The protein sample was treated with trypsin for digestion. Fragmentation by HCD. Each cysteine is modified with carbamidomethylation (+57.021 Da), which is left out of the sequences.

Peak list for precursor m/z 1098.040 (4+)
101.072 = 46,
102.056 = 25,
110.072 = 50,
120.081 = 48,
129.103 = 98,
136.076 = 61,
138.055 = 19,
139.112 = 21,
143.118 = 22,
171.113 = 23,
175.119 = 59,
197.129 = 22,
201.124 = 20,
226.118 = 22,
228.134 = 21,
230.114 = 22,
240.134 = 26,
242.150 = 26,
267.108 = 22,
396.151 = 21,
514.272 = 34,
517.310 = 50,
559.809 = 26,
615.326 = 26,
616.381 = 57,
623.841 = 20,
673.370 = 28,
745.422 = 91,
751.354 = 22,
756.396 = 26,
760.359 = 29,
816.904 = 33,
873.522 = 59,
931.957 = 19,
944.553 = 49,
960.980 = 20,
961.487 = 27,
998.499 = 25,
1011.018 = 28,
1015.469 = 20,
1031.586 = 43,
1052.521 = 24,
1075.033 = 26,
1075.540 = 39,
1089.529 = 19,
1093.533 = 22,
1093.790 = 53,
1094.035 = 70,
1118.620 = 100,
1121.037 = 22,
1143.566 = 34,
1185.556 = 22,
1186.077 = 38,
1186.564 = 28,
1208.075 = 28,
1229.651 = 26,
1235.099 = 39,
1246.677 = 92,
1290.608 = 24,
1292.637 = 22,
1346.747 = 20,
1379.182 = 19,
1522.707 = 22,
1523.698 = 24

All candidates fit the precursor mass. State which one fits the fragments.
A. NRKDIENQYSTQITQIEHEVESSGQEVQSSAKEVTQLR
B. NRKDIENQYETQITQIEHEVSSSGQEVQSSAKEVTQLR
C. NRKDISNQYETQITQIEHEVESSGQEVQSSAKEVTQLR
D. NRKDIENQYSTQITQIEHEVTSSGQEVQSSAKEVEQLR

(B)

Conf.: 99%
Identified fragments: 101.072 -> immonium Q | 102.056 -> immonium E | 110.072 -> immonium H | 136.076 -> immonium Y | 175.119 -> y1 | 201.124 -> int VT | 228.134 -> int VQ | 230.114 -> int TQ | 242.150 -> int QI | 267.108 -> int EH | 396.151 -> int EHE | 514.272 -> b4 | 517.310 -> y4 | 559.809 -> y10^2 | 615.326 -> y11-17^2 | 616.381 -> y5 | 623.841 -> y11^2 | 673.370 -> y12^2 | 745.422 -> y6 | 751.354 -> b12-18^2 | 756.396 -> b6 | 760.359 -> b12^2 | 816.904 -> b13^2 | 873.522 -> y7 | 944.553 -> y8 | 960.980 -> y18^2 | 961.487 -> y18^2 13C | 998.499 -> b8 | 1015.469 -> b26^3 | 1031.586 -> y9 | 1052.521 -> b17^2 | 1075.033 -> y20^2 | 1075.540 -> y20^2 13C | 1093.533 -> p-18^4 | 1093.790 -> p-17^4 | 1094.035 -> p-17^4 13C | 1118.620 -> y10 | 1121.037 -> b18^2 | 1143.566 -> y21^2 | 1185.556 -> b19^2 | 1208.075 -> y22^2 | 1229.651 -> y11-17 | 1235.099 -> b20^2 | 1246.677 -> y11 | 1290.608 -> b10 | 1292.637 -> y34^3 | 1379.182 -> y25^2 | 1522.707 -> b26^2